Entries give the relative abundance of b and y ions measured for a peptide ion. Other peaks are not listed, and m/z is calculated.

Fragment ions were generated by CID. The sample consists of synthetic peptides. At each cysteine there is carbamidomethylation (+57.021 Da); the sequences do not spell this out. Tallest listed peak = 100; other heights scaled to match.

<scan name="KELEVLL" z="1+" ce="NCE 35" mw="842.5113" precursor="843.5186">
<mz>258.14 371.23 500.27 586.38 599.34 712.42</mz>
<y>5 9 9 3 53 100</y>
<label>"b2" "b3" "b4" "y5" "b5" "b6"</label>
</scan>

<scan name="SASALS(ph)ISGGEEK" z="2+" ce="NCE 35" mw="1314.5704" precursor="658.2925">
<mz>246.11 276.16 303.64 317.15 360.18 405.20 430.23 443.68 462.22 500.22 519.24 535.74 579.26 597.23 606.27 614.78 710.31 719.36 797.34 886.36 911.39 999.44 1040.43 1070.48 1157.51 1169.47</mz>
<y>4 10 1 10 2 9 26 2 11 11 35 5 68 4 100 19 3 16 6 63 4 16 8 11 6 9</y>
<label>"b3" "y2" "y6++" "b4" "y7++" "y3" "b5" "y8++" "y4" "y9++" "y5" "y10++" "y11++" "b6" "y6" "y12++" "b7" "y7" "b8" "y8" "b10" "y9" "b11" "y10" "y11" "b12"</label>
</scan>

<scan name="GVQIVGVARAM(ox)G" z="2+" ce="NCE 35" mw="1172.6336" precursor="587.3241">
<mz>223.07 285.16 294.11 398.24 440.77 445.25 450.21 476.29 497.31 509.28 521.25 549.81 554.33 558.81 620.32 653.40 677.34 724.44 776.41 880.54 889.49 951.57</mz>
<y>7 12 19 19 1 2 47 4 57 15 47 59 14 1 19 35 100 43 26 46 15 21</y>
<label>"y2" "b3" "y3" "b4" "b9++" "y9++" "y4" "b10++" "b5" "y10++" "y5" "b11++" "b6" "y11++" "y6" "b7" "y7" "b8" "y8" "b9" "y9" "b10"</label>
</scan>

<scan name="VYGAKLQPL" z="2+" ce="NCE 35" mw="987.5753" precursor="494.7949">
<mz>229.15 263.14 320.16 357.21 363.73 391.20 429.25 445.26 470.30 519.29 598.39 632.38 669.43 726.45 760.44 889.51</mz>
<y>48 29 3 1 2 3 8 8 1 1 5 2 3 100 68 4</y>
<label>"y2" "b2" "b3" "y3" "y7++" "b4" "b8++" "y8++" "y4" "b5" "y5" "b6" "y6" "y7" "b7" "y8"</label>
</scan>

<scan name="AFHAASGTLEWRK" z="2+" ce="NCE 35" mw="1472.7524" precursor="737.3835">
<mz>303.21 356.17 427.21 489.29 498.25 559.80 585.28 586.28 618.34 628.33 642.30 664.33 701.86 731.42 743.35 832.47 856.43 889.49 976.52 985.47 1047.56 1118.60 1171.55 1255.65 1327.65</mz>
<y>3 34 26 29 24 5 15 5 11 100 4 33 12 4 3 7 6 32 52 24 62 51 5 2 5</y>
<label>"y2" "b3" "b4" "y3" "b5" "y10++" "b6" "b11++" "y4" "y11++" "b7" "b12++" "y12++" "y5" "b8" "y6" "b9" "y7" "y8" "b10" "y9" "y10" "b11" "y11" "b12"</label>
</scan>

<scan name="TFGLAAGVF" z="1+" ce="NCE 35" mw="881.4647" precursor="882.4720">
<mz>464.25 490.27 561.30 618.32 634.36 717.39</mz>
<y>3 4 8 10 6 100</y>
<label>"y5" "b5" "b6" "b7" "y7" "b8"</label>
</scan>

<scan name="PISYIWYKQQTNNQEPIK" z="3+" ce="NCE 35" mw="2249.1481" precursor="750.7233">
<mz>298.18 357.25 461.24 486.29 536.28 574.32 600.30 614.35 654.34 664.35 704.87 728.39 760.40 761.89 818.91 838.92 842.44 882.94 895.47 923.47 943.48 947.46 977.00 1020.51 1051.56 1052.53 1071.54 1077.05 1199.60</mz>
<y>2 4 4 2 1 6 2 2 2 7 1 4 3 2 2 42 4 1 19 3 6 4 16 100 2 3 3 8 3</y>
<label>"b3" "y3" "b4" "y4" "y9++" "b5" "y10++" "y5" "b10++" "y11++" "b11++" "y6" "b6" "b12++" "b13++" "y13++" "y7" "b14++" "y14++" "b7" "y8" "b15++" "y15++" "y16++" "b8" "b17++" "y9" "y17++" "y10"</label>
</scan>

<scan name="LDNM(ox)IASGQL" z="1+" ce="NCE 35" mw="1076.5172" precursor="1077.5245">
<mz>475.25 490.20 588.34 603.28 674.32 735.37 761.35 818.37 849.41 946.43 964.44</mz>
<y>3 7 7 16 17 4 14 16 8 100 2</y>
<label>"y5" "b4" "y6" "b5" "b6" "y7" "b7" "b8" "y8" "b9" "y9"</label>
</scan>